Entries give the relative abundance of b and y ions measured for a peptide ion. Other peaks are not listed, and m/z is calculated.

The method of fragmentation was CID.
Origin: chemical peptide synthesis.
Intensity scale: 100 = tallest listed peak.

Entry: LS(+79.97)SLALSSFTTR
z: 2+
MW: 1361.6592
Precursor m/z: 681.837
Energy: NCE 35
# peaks
276.1666 | 5 <y2+> / 281.0897 | 2 <b2+> / 368.1217 | 2 <b3+> / 377.2143 | 11 <y3+> / 481.2058 | 7 <b4+>
524.2827 | 18 <y4+> / 541.7957 | 1 <y10++> / 552.2429 | 6 <b5+> / 611.3148 | 33 <y5+> / 625.2949 | 4 <y11++>
665.3270 | 7 <b6+> / 698.3468 | 100 <y6+> / 752.3590 | 2 <b7+> / 811.4308 | 53 <y7+> / 882.4680 | 33 <y8+>
995.5520 | 4 <y9+> / 1082.5841 | 6 <y10+> / 1087.5071 | 1 <b10+>

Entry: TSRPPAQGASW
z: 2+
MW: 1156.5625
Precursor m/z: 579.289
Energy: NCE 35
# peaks
189.0870 | 3 <b2+> / 205.0972 | 21 <y1+> / 292.1292 | 68 <y2+> / 345.1881 | 81 <b3+> / 363.1663 | 3 <y3+>
398.2090 | 3 <b8++> / 420.1878 | 16 <y4+> / 433.7276 | 24 <b9++> / 442.2408 | 3 <b4+> / 477.2436 | 100 <b10++>
485.2487 | 14 <y9++> / 528.7647 | 1 <y10++> / 539.2936 | 4 <b5+> / 548.2463 | 34 <y5+> / 610.3307 | 34 <b6+>
716.3362 | 2 <y7+> / 738.3893 | 52 <b7+> / 795.4108 | 21 <b8+> / 813.3890 | 91 <y8+> / 866.4479 | 100 <b9+>
953.4799 | 67 <b10+> / 969.4901 | 6 <y9+>

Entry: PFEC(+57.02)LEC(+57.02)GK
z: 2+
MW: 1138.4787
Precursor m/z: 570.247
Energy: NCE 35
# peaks
204.1343 | 3 <y2+> / 245.1284 | 23 <b2+> / 364.1649 | 22 <y3+> / 374.1711 | 19 <b3+> / 383.6648 | 3 <y6++>
448.1860 | 2 <y7++> / 493.2075 | 23 <y4+> / 521.7203 | 15 <y8++> / 534.2017 | 37 <b4+> / 606.2916 | 17 <y5+>
647.2858 | 15 <b5+> / 766.3222 | 55 <y6+> / 776.3284 | 12 <b6+> / 895.3648 | 100 <y7+> / 936.3590 | 4 <b7+>
993.3805 | 3 <b8+> / 1042.4332 | 31 <y8+>

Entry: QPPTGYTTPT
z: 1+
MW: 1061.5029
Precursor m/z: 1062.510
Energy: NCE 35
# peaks
419.2137 | 21 <y4+> / 582.2770 | 8 <y5+> / 639.2985 | 4 <y6+> / 644.3038 | 4 <b6+> / 745.3515 | 8 <b7+>
837.3989 | 58 <y8+> / 846.3992 | 100 <b8+> / 934.4517 | 29 <y9+> / 943.4520 | 12 <b9+>